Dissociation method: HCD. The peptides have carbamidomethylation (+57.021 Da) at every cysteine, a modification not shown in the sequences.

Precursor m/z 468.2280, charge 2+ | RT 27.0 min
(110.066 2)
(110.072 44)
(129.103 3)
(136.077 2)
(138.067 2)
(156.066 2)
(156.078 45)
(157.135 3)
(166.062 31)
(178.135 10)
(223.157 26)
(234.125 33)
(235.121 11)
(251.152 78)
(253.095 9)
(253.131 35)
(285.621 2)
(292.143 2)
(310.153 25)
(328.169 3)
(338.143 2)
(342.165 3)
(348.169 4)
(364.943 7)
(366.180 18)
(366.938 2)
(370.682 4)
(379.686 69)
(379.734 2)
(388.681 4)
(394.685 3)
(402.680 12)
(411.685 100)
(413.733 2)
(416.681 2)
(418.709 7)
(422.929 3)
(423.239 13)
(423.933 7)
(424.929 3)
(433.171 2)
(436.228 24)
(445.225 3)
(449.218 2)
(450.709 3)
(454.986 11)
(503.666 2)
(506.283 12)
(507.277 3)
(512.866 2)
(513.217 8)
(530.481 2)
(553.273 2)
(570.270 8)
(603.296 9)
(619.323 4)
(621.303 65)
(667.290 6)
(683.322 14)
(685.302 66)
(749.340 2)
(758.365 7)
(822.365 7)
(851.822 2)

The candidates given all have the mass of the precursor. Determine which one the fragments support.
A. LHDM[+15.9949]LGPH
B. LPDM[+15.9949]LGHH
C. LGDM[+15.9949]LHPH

Choose A, LHDM[+15.9949]LGPH. Tally of matched b and y ions: 13 for A, 3 for B and 7 for C.

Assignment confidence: near certain
Peak identities: 156.078 y(1); 253.131 y(2); 310.153 y(3); 423.239 y(4); 570.270 y(5); 685.302 y(6); 822.365 y(7); 411.685 y(7)++; 251.152 b(2); 366.180 b(3); 513.217 b(4); 683.322 b(6); 342.165 b(6)++; 138.067 y(1)-H2O; 235.121 y(2)-H2O; 292.143 y(3)-H2O; 621.303 y(6)-CH4SO; 667.290 y(6)-H2O; 758.365 y(7)-CH4SO; 379.686 y(7)-CH4SO++; 402.680 y(7)-H2O++; 348.169 b(3)-H2O; 449.218 b(4)-CH4SO; 619.323 b(6)-CH4SO; 223.157 a(2); 436.228 prec-CH4SO++; 253.095 internal-HD; 110.072 imm. H